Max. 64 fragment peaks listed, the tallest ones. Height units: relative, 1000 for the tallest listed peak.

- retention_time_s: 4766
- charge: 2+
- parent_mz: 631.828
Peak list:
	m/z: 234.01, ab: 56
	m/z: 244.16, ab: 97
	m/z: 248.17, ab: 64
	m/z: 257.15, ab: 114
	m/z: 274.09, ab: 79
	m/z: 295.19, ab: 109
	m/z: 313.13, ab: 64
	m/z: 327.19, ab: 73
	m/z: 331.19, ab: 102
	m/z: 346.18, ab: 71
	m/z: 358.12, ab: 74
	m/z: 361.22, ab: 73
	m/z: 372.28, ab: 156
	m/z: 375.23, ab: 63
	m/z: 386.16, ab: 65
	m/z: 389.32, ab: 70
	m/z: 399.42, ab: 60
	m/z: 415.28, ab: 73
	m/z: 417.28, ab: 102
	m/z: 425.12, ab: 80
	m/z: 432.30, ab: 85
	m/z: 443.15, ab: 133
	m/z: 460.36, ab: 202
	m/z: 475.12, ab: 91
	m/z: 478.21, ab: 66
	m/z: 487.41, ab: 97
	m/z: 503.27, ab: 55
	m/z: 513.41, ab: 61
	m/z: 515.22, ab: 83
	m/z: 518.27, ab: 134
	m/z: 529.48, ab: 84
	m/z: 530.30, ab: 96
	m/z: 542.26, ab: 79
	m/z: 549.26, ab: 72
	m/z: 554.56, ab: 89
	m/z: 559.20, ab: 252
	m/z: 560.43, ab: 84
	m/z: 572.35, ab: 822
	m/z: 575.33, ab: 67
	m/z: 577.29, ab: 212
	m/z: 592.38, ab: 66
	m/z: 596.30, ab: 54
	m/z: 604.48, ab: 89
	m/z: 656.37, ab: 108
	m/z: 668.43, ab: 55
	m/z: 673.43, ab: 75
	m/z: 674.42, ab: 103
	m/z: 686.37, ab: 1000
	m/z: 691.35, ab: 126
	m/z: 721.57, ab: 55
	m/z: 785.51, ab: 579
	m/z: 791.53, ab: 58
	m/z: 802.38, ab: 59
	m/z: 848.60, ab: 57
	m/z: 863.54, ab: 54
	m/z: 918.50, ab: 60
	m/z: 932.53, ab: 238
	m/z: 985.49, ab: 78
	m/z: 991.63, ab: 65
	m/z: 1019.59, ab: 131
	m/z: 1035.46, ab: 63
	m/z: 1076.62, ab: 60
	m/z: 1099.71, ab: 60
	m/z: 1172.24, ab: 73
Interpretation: GEGSFVNPNTIK
Reliability: 99%
Mods: none
Monoisotopic mass: 1261.6303 Da
Share of listed intensity explained: 52%
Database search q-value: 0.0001
Peak labels: 244.16 = b_3, 313.13 = b_4-H2O, 331.19 = b_4, 361.22 = y_3, 478.21 = b_5, 549.26 = a_6, 559.20 = b_6-H2O, 572.35 = y_5, 577.29 = b_6, 668.43 = y_6-H2O, 673.43 = b_7-H2O, 686.37 = y_6, 691.35 = b_7, 785.51 = y_7, 932.53 = y_8, 985.49 = b_10-H2O, 1019.59 = y_9, 1076.62 = y_10

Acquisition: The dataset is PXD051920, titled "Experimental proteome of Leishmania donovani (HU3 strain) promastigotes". Organism: Leishmania donovani. Deep proteome profiling of Leishmania donovani HU3 promastigotes used for proteogenomic re-annotation of the genome, including new protein-coding genes, N-terminal extensions and post-translational modifications. A single cultured sample was digested by different procedures (S-Trap or in-gel, trypsin or chymotrypsin) and analysed by LC-MS/MS; there are no experimental groups. Experimental condition: strain: HU3; material: promastigote cells; time: mid-logarithmic growth phase; medium: RPMI with 10% fetal bovine serum and hemin. The proteins had been digested by trypsin. These spectra were measured on LTQ Orbitrap Velos. Fragment masses are of low resolution, good to about 0.5 m/z.